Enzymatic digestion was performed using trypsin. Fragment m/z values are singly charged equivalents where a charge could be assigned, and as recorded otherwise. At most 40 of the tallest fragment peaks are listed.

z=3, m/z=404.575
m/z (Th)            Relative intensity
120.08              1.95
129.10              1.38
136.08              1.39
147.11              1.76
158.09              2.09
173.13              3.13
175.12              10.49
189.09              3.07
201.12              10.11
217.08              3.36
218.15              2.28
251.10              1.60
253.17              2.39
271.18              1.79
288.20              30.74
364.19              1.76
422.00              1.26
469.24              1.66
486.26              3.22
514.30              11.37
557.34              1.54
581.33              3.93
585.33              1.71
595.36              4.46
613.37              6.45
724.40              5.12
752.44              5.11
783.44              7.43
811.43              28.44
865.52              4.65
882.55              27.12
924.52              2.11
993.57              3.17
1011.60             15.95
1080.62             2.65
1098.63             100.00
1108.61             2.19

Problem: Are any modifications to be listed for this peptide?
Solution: Negative.

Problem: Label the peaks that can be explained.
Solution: 175.12: y1 +R | 288.20: y2 +I | 514.30: y4 +PE | 613.37: y5 +V | 882.55: y7 +LR | 1011.60: y8 +E | 1098.63: y9 +S | 201.12: b2 +IS | 924.52: b8 | 158.09: y1-NH3 | 271.18: y2-NH3 | 595.36: y5-H2O | 752.44: y6-NH3 | 865.52: y7-NH3 | 1080.62: y9-H2O | 173.13: a2 | 189.09: internal-SE-CO | 217.08: internal-SE | 486.26: internal-SELR

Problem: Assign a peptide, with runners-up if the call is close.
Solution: {"ISELRVPEIR": "99%"}

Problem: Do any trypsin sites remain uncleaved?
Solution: missed=1; after R5.

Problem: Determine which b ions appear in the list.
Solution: b2 and b8.

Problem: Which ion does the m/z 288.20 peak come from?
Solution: The peak at m/z 288.20 is the ion y2, which here means the last 2 residues (IR), charge 1+.